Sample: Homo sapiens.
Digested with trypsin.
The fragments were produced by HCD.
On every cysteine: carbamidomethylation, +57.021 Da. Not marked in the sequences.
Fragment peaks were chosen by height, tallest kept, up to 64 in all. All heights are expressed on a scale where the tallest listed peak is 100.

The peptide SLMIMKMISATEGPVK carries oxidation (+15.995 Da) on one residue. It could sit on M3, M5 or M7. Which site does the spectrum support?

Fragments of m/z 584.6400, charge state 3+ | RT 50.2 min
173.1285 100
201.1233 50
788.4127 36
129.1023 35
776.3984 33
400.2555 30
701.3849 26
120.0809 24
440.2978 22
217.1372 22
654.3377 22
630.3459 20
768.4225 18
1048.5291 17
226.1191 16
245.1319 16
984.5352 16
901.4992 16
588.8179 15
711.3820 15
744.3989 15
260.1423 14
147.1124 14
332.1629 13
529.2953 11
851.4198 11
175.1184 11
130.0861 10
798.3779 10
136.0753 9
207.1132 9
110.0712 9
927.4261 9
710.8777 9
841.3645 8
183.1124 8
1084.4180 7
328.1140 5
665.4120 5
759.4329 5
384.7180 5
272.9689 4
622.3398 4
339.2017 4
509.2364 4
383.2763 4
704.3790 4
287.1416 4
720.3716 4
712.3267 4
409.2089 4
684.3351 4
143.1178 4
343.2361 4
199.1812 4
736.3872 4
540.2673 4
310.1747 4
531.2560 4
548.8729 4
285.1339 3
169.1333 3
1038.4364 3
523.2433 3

SLMIMKM(+15.99)ISATEGPVK, modified at M7. M7 accounts for y11++ at 588.8179, b6 at 704.3790 and y10 at 1048.5291, which M5 cannot do. M7 fits y11++ at 588.8179, y12++ at 654.3377 and y10 at 1048.5291; the alternative, M3, fails to.

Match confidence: very high
Identified fragments: 129.10 [y1-H2O], 130.09 [y1-NH3], 147.11 [y1], 173.13 [a2], 183.11 [b2-H2O], 201.12 [b2], 217.14 [internal LM-CO], 245.13 [internal LM], 260.14 [internal MK], 332.16 [b3], 343.24 [y3], 400.26 [y4], 529.30 [y5], 588.82 [y11++], 622.34 [y12-CH4SO++], 630.35 [y6], 654.34 [y12++], 701.38 [y7], 704.38 [b6], 710.88 [y13++], 711.38 [y13++ M+1], 744.40 [y14-CH4SO++], 776.40 [y14++], 788.41 [y8], 851.42 [b7], 901.50 [y9], 984.54 [y10-CH4SO], 1048.53 [y10]